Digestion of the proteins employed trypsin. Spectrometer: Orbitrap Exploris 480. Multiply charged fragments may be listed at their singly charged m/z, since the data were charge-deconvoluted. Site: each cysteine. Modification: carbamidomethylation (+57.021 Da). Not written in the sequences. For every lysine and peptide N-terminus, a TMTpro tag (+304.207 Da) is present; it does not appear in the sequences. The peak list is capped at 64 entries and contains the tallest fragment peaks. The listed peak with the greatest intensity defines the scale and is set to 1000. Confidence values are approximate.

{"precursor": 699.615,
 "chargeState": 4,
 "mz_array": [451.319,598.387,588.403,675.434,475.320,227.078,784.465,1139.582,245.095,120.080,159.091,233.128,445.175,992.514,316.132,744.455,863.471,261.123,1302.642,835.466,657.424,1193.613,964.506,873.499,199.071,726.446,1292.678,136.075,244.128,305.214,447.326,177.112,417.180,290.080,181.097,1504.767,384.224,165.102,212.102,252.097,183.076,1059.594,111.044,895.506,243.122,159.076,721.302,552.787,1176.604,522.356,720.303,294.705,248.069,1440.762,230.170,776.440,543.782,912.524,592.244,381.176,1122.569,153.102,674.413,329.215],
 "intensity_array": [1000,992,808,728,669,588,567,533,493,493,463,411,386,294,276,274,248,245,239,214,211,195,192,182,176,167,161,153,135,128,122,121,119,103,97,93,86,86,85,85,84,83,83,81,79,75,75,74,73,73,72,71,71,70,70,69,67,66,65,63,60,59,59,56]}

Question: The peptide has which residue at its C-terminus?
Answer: It is lysine (K).

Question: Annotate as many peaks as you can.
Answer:
- imm(F), 120.080
- internal AS, 159.076
- imm(W), 159.091
- internal PM[+15.9949], 245.095
- internal SC, 248.069
- internal CE, 290.080
- tag ion, 305.214
- internal PM[+15.9949]A, 316.132
- y3-NH3^2+, 384.224
- internal PM[+15.9949]AE, 445.175
- a2, 447.326
- y1, 451.319
- b2, 475.320
- b3, 588.403
- internal PM[+15.9949]AEF, 592.244
- y2, 598.387
- b4-H2O, 657.424
- b4, 675.434
- internal PM[+15.9949]AEFQ, 720.303
- y3, 784.465
- b5, 835.466
- y4-NH3, 895.506
- y4, 912.524
- b6, 964.506
- y5, 1059.594
- b8, 1122.569
- b9, 1193.613
- b10, 1292.678

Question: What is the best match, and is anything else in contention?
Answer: GILSCEASAVPM[+15.9949]AEFQWFK
Reliability: 0.99

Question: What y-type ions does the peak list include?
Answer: y1, y2, y3, y4 and y5.

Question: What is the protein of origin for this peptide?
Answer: Opioid-binding protein/cell adhesion molecule (Opcml, P32736), residues 240 to 258.